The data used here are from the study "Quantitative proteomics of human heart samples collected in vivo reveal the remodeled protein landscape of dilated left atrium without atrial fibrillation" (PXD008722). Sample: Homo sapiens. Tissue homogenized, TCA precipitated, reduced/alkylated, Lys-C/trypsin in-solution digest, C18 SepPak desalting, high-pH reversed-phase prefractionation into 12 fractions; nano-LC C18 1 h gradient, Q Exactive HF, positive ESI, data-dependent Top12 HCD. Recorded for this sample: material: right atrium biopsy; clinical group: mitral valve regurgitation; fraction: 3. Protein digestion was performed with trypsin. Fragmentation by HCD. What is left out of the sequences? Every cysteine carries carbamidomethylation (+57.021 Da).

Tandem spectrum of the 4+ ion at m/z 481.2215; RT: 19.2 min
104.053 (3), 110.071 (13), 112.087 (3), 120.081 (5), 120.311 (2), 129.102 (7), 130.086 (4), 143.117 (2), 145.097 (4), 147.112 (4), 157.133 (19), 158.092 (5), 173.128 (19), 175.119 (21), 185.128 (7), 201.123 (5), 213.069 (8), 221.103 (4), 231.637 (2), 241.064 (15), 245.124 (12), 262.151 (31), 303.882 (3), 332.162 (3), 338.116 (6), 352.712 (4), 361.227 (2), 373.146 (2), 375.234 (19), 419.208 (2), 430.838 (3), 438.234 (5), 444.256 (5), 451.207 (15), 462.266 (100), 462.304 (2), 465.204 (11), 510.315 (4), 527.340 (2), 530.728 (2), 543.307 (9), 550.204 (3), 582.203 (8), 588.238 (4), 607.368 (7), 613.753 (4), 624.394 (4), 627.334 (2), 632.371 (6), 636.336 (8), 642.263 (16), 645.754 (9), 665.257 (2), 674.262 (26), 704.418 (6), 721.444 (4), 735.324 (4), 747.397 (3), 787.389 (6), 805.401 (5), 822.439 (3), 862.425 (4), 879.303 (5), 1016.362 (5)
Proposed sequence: AIM[Oxidation]HHEGHMDDGISLSR
Conf.: good, 90%
Not ruled out: AIMHHEGHM[Oxidation]DDGISLSR (speculative, 5%)
PTMs: oxidation on M3
Calculated mass: 1920.8571 Da
Precursor mass error: -0.1 ppm
Explained intensity: 66%
Bond coverage: 12 of 16
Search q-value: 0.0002
Protein: Ryanodine receptor 2 (RYR2, Q92736)
Location: 391-407
Taxon: Homo sapiens
Order not fixed by the main ion series: A1-I2, H4-E6, G7-H8
Ions assigned for the leading candidate:
ion	m/z
y1	175.119
y2	262.151
y3	375.234
y4	462.266
y4(2+)	231.637
y6	632.371
y7	747.397
y8	862.425
b2	185.128
b3	332.162
b6	735.324
b8(2+)	465.204
b9(2+)	530.728
b10(2+)	588.238
b11(2+)	645.754
b11(3+)	430.838
b12(2+)	674.262
y1-17	158.092
y2-17	245.124
y4-18	444.256
b4-18	451.207
b12-18(2+)	665.257
a2	157.133
internal IS-28	173.128
internal IS	201.123
imm M	104.053
imm H	110.071
imm R-17	112.087